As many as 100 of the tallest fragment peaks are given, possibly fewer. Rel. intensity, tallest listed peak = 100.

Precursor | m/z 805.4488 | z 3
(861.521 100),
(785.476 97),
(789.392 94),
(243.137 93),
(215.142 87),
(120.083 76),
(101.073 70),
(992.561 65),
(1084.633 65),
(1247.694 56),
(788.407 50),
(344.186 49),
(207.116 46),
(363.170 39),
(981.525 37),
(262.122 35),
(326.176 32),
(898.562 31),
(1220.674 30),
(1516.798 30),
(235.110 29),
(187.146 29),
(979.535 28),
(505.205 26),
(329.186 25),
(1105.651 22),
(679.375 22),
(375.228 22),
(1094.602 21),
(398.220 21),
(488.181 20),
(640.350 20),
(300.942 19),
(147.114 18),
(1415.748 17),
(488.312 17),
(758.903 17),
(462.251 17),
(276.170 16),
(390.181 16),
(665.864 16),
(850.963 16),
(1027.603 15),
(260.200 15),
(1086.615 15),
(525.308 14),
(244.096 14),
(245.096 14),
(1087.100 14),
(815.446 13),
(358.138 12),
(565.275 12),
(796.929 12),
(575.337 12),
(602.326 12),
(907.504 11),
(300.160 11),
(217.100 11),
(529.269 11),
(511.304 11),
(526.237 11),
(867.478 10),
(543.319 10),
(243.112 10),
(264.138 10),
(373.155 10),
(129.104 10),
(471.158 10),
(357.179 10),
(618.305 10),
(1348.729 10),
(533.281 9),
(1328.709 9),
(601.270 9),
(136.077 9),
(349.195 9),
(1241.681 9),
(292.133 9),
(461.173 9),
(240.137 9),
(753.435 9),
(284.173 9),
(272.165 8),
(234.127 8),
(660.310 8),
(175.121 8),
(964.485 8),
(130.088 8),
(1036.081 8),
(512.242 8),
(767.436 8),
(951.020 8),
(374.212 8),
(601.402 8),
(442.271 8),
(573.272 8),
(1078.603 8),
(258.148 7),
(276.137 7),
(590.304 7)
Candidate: LETLGSLAITSSFINNIEINHK, probability 0.99
Modifications: none
Elemental formula: C107H176N28O35
Explained intensity: 35%
Cleavages seen: 20 of 21
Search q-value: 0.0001
Protein match: Cof-type HAD-IIB family hydrolase (RAK27_02875, A0AAW9JQ36)
Species: Carnobacterium maltaromaticum
Precursor neutral mass: 2413.325 Da
Stretches of unproven order: L1-E2
Peak assignments:
- 147.114: y1
- 284.173: y2
- 398.220: y3
- 511.304: y4
- 640.350: y5
- 753.435: y6
- 867.478: y7
- 981.525: y8
- 1094.602: y9
- 1241.681: y10
- 1328.709: y11
- 1415.748: y12
- 1516.798: y13
- 758.903: y13++
- 815.446: y14++
- 850.963: y15++
- 907.504: y16++
- 951.020: y17++
- 979.535: y18++
- 1036.081: y19++
- 243.137: b2
- 344.186: b3
- 1086.615: b11
- 129.104: y1-H2O
- 130.088: y1-NH3
- 964.485: y8-NH3
- 326.176: b3-H2O
- 767.436: b8-H2O
- 215.142: a2
- 240.137: LGS-H2O internal
- 258.148: LGS internal
- 272.165: TLG internal
- 329.186: GSLA internal
- 357.179: NIE internal
- 120.083: imm F
Another precursor seems to contribute: SFQYGELPILWTR (2+), giving y1 175.121, b2 235.110, y2 276.170, b3 363.170, y3 462.251, b4 526.237, y4 575.337, y6 785.476, y7 898.562, y8 1027.603, y9 1084.633, y10 1247.694

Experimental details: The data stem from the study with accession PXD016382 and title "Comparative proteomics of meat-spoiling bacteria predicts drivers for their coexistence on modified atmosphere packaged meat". Conditions of this sample: material: bacterial cells; medium: meat simulation medium; time: exponential growth phase. The protein sample was treated with trypsin for digestion. Instrument: Q Exactive HF-X (fragmentation by HCD).